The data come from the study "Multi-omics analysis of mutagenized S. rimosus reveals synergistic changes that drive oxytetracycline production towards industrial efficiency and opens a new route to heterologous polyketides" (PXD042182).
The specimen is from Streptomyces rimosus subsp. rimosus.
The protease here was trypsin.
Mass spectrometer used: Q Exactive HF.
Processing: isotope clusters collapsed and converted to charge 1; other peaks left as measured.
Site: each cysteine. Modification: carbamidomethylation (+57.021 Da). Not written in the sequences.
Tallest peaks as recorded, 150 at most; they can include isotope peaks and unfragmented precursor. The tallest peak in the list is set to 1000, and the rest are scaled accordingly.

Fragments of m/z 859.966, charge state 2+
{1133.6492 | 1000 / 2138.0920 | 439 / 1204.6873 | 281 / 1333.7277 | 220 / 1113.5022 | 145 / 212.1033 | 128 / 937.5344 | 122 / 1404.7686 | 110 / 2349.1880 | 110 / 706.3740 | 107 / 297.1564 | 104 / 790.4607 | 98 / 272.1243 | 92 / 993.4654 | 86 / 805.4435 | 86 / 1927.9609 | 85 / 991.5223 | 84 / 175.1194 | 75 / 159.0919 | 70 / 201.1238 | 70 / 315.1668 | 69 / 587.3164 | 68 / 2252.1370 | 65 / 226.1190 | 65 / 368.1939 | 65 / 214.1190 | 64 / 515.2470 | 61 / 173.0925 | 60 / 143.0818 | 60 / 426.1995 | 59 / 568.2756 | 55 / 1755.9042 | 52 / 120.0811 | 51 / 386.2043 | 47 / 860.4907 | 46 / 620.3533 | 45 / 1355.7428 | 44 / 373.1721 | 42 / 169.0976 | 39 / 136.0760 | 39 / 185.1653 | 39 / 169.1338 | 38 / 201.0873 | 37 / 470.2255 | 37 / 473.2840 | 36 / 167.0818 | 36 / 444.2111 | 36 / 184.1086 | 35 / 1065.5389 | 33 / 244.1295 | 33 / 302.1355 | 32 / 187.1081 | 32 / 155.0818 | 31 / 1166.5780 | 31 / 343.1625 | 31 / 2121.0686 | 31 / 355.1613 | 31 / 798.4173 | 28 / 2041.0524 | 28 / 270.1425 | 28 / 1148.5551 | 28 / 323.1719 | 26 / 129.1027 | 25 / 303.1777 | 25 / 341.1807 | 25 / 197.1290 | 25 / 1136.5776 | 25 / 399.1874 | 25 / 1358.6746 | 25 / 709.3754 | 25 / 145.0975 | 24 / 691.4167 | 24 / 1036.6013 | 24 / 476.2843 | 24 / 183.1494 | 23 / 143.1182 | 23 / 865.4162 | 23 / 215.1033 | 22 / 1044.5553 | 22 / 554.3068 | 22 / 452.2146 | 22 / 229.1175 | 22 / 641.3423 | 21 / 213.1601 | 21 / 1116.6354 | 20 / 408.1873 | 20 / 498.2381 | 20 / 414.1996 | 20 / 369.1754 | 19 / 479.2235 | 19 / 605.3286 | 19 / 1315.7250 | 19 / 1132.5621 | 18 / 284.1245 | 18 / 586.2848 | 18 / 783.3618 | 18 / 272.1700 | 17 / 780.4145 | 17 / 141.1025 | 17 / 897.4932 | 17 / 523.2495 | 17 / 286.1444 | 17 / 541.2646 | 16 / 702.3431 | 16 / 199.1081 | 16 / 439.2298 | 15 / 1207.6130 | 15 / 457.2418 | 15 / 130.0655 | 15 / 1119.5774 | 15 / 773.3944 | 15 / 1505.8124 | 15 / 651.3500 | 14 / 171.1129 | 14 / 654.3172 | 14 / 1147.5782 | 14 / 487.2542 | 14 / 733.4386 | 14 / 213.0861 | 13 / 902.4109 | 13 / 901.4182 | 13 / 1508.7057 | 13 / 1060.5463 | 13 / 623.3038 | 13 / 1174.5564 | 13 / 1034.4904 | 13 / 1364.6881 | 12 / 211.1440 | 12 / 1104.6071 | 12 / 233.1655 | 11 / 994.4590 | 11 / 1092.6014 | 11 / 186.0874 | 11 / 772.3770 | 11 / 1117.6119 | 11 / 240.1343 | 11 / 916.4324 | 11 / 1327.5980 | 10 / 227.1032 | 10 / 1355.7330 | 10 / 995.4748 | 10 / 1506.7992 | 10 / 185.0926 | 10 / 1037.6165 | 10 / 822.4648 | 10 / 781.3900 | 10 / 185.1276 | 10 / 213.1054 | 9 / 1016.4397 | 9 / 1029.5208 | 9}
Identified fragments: 175.1194 is y1, 303.1777 is y2, 473.2840 is y4, 620.3533 is y5, 733.4386 is y6, 790.4607 is y7, 937.5344 is y8, 1036.6013 is y9, 1133.6492 is y10, 1204.6873 is y11, 1333.7277 is y12, 1404.7686 is y13, 1505.8124 is y14, 143.0818 is b2, 214.1190 is b3, 315.1668 is b4, 386.2043 is b5, 515.2470 is b6, 586.2848 is b7, 1315.7250 is y12-H2O, 780.4145 is y15-NH3++, 297.1564 is b4-H2O, 368.1939 is b5-H2O, 568.2756 is b7-H2O, 487.2542 is a6, 141.1025 is AP-CO internal, 143.1182 is GL-CO internal, 145.0975 is AT-CO internal, 155.0818 is AT-H2O internal, 169.0976 is AP internal, 169.1338 is PV-CO internal, 171.1129 is GL internal, 173.0925 is AT internal, 197.1290 is PV internal, 201.0873 is AE internal, 226.1190 is AAT-H2O internal, 244.1295 is AAT internal, 272.1243 is AEA internal, 284.1245 is TAE-H2O internal, 302.1355 is TAE internal, 369.1754 is AEAP internal, 373.1721 is ATAE internal, 120.0811 is imm(F)
Proposed sequence: AAATAEAPVFGLFGIQR, very high
Modified residues: none; Molecular formula: C79H123N21O22; Monoisotopic mass: 1717.9152 Da; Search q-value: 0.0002; Precursor neutral mass: 1717.917 Da